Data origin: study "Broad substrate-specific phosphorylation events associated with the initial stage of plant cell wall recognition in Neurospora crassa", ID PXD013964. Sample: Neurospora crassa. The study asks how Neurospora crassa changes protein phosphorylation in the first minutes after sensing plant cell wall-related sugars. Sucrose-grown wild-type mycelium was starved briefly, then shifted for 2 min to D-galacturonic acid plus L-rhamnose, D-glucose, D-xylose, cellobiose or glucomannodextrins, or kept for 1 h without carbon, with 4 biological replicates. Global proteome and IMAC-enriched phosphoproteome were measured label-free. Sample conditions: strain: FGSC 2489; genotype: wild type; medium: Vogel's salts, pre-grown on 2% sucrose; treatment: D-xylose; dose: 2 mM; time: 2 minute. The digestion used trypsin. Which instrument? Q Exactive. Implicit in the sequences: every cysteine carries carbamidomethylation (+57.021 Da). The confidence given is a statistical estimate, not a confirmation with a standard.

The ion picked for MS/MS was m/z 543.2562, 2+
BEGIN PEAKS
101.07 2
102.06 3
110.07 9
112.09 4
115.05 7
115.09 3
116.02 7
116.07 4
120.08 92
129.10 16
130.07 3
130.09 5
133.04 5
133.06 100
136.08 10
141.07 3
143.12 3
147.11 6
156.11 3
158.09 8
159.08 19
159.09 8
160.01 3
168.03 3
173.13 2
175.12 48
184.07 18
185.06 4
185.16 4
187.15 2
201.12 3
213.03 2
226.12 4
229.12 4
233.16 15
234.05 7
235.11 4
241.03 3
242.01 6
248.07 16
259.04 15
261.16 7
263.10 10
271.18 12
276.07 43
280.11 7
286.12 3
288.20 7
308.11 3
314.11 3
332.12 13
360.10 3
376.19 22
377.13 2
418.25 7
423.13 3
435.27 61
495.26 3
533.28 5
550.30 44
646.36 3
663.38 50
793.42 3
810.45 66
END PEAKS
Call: DCFLDFLR
Certainty: 0.99
Could also be: none
Formula: C49H72N12O14S | Cleavages seen: 6 of 7 | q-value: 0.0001 | From protein: Phosphopantothenate-cysteine ligase (NCU09090, V5IRB7) | Protein's organism: Neurospora crassa | Observed mass: 1084.498 Da
Explained peaks:
mz,ion
112.09,imm. R-NH3
120.08,imm. F
133.04,imm. C(cam)
158.09,y1-NH3
175.12,y1
201.12,internal LD-CO
229.12,internal LD
233.16,internal FL-CO
235.11,internal DF-CO
248.07,a2
261.16,internal FL
263.10,internal DF
271.18,y2-NH3
276.07,b2
280.11,internal CF-CO
288.20,y2
308.11,internal CF
376.19,internal FLD
418.25,y3-NH3
423.13,b3
435.27,y3
533.28,y4-NH3
550.30,y4
646.36,y5-NH3
663.38,y5
793.42,y6-NH3
810.45,y6